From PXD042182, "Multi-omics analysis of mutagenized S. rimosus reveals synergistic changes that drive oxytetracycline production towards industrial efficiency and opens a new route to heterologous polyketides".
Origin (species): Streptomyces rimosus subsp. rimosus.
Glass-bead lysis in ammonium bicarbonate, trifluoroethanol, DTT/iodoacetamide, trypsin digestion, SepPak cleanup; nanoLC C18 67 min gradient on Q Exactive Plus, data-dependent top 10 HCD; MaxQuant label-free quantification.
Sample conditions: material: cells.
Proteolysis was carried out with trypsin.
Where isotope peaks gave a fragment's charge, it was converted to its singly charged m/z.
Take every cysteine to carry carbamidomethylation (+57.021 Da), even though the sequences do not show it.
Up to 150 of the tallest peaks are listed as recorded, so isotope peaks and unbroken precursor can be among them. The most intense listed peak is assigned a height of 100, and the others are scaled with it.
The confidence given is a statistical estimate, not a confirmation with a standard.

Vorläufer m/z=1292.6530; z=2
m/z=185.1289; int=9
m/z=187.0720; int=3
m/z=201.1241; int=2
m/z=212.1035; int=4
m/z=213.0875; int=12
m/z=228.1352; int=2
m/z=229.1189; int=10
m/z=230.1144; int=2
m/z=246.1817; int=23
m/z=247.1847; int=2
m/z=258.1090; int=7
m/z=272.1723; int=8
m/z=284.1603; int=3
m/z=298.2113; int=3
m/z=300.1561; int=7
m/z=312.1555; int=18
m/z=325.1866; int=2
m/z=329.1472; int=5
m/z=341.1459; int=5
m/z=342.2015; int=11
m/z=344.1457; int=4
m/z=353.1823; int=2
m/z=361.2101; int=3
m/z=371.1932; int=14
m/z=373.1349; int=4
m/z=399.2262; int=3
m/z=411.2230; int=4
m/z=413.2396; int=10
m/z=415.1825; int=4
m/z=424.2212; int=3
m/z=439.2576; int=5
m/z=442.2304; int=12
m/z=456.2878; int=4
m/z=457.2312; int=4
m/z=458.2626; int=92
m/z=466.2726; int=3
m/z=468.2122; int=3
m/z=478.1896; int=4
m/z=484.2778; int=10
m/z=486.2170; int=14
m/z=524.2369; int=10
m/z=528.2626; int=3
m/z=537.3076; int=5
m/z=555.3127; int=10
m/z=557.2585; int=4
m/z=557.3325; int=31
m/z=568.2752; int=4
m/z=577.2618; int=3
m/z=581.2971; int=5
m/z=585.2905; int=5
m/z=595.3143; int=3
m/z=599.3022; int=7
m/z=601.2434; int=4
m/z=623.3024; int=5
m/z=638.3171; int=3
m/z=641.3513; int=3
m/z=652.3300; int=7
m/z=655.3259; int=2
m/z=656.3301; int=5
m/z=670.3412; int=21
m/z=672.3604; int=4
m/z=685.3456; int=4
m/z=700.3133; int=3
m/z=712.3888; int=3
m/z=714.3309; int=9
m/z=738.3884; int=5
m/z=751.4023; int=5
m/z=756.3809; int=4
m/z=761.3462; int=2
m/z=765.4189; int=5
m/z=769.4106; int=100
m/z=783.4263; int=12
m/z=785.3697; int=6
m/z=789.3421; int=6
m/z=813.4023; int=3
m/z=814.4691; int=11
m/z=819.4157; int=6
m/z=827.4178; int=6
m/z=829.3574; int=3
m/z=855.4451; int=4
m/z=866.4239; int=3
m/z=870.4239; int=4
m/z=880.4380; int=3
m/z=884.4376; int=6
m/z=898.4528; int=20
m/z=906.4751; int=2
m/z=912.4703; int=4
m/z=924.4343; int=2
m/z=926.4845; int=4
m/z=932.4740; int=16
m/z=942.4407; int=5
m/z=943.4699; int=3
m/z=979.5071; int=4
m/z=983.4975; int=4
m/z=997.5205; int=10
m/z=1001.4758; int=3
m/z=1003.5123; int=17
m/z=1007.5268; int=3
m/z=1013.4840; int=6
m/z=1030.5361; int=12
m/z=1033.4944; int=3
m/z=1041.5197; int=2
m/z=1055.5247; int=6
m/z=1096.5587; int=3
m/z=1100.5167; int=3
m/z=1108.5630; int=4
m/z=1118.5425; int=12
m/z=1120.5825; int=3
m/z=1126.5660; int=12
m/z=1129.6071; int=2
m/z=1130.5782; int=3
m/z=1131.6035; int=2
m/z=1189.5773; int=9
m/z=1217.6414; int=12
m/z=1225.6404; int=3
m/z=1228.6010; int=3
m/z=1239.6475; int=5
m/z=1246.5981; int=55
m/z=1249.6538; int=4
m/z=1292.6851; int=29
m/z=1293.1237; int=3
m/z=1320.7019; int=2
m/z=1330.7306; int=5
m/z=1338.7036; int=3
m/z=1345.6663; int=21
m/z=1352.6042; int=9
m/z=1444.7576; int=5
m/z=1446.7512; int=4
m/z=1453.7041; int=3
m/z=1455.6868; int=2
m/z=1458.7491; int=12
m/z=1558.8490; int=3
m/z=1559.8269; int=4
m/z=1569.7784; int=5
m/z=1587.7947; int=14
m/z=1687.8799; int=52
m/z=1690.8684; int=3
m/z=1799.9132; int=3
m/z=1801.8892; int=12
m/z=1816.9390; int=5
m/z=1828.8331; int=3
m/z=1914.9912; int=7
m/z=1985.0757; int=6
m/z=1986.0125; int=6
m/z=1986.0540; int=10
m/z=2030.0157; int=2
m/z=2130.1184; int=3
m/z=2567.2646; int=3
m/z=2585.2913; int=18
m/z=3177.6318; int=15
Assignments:
185.1289  b2
187.0720  DA internal
201.1241  LD-CO internal
213.0875  PD internal
228.1352  VGA internal
229.1189  LD internal
246.1817  y2
247.1847  y2 13C
258.1090  DAA internal
298.2113  b3
300.1561  LDA internal
312.1555  PDV internal
342.2015  ILD internal
344.1457  DLD internal
361.2101  y3
371.1932  LDAA internal
373.1349  DAAD internal
399.2262  ELVG internal
411.2230  VPDV internal
413.2396  b4
415.1825  ADLD internal
457.2312  LDVE internal
458.2626  y4
484.2778  b5
524.2369  PDVPD internal
537.3076  b6-H2O
555.3127  b6
557.3325  y5
623.3024  PDVPDV internal
652.3300  b7-H2O
655.3259  y6-NH3
670.3412  b7
672.3604  y6
751.4023  y7-H2O
765.4189  b8-H2O
769.4106  y7
783.4263  b8
880.4380  b9-H2O
898.4528  b9
932.4740  y8
979.5071  b10-H2O
997.5205  b10
1003.5123  y9
1108.5630  b11-H2O
1118.5425  y10
1126.5660  b11
1189.5773  y11
1239.6475  b12
1246.5981  y12
1320.7019  b13-H2O
1345.6663  y13
1458.7491  y14
1569.7784  y15-H2O
1587.7947  y15
1801.8892  y17
2030.0157  y19
Sequence: AILDAADLDVELVGADAYPDVPDVK, probability 99%
Error: -1.6 ppm
Share of listed intensity explained: 58%
Taxon: Streptomyces rimosus
Measured neutral mass: 2583.291 Da
Order taken from the database: A1-I2, V24-K25